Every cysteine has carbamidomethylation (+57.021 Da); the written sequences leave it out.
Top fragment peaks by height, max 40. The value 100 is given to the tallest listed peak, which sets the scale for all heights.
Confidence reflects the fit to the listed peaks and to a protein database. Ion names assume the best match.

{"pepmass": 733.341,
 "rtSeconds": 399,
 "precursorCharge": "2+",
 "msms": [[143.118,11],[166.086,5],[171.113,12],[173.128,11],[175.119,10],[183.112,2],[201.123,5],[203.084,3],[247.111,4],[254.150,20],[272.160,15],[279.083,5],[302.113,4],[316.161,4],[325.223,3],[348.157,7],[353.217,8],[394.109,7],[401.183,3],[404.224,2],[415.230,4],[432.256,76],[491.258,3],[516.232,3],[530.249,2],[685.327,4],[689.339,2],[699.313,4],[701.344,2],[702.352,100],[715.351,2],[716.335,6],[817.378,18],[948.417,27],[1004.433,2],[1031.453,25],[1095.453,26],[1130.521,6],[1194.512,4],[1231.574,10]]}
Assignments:
mz,ion
175.119,y1
404.224,y3
491.258,y4
702.352,y6
817.378,y7
948.417,y8
1095.453,y9
1194.512,y10
171.113,b2
272.160,b3
685.327,y6-NH3
1031.453,y9-CH4SO
1130.521,y10-CH4SO
1231.574,y11-CH4SO
254.150,b3-H2O
353.217,b4-H2O
143.118,a2
701.344,precursor-CH4SO^2
173.128,int. VT-CO
183.112,int. VT-H2O
201.123,int. VT
247.111,int. VM(ox)
279.083,int. M(ox)M
348.157,int. TVM(ox)
394.109,int. M(ox)MD
Peptide candidates:
1. AVTVM(ox)MDPNSTQR	very high
Matched intensity: 74%
Cleavages seen: 9 of 12
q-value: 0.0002
Measured neutral mass: 1464.667 Da
Residues the ladder does not order: A1-V2, P8-N9, T11-Q12

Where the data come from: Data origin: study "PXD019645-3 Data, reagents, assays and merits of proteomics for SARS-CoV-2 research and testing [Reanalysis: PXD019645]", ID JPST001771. Experimental condition: material: cells. The peptides result from digestion with trypsin. Which instrument? Orbitrap Fusion Lumos.